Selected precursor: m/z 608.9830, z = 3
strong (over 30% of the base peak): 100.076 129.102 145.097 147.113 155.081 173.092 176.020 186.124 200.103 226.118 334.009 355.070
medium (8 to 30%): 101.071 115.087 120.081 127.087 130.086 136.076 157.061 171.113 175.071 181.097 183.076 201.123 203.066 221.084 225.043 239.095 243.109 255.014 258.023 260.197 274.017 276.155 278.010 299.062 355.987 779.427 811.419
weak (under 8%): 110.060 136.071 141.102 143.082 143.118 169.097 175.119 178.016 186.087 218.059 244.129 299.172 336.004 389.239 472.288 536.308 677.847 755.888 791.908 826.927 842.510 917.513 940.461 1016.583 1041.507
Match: ATAAGVK[Carbamidomethyl]QTESTSFLEK
P(correct): 70%
Lower-ranked matches: nothing close
Precursor neutral mass: 1823.927 Da
Peak annotations:
* 101.071 = imm Q
* 120.081 = imm F
* 129.102 = y1-H2O
* 130.086 = y1-NH3
* 145.097 = a2
* 147.113 = y1
* 155.081 = b2-H2O
* 173.092 = b2
* 200.103 = internal AAG
* 226.118 = b3-H2O
* 244.129 = b3
* 276.155 = y2
* 299.172 = internal AAGV
* 389.239 = y3
* 536.308 = y4
* 677.847 = y11^2+
* 755.888 = y13^2+
* 811.419 = y7
* 826.927 = y15^2+
* 940.461 = y8
* 1041.507 = y9

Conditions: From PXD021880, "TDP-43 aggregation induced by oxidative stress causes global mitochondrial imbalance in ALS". The sample was prepared from Mus musculus. Enzyme: trypsin. Instrument of acquisition: Q Exactive HF. The peak lists were processed by MaxQuant, which moves fragments of known charge to their 1+ m/z.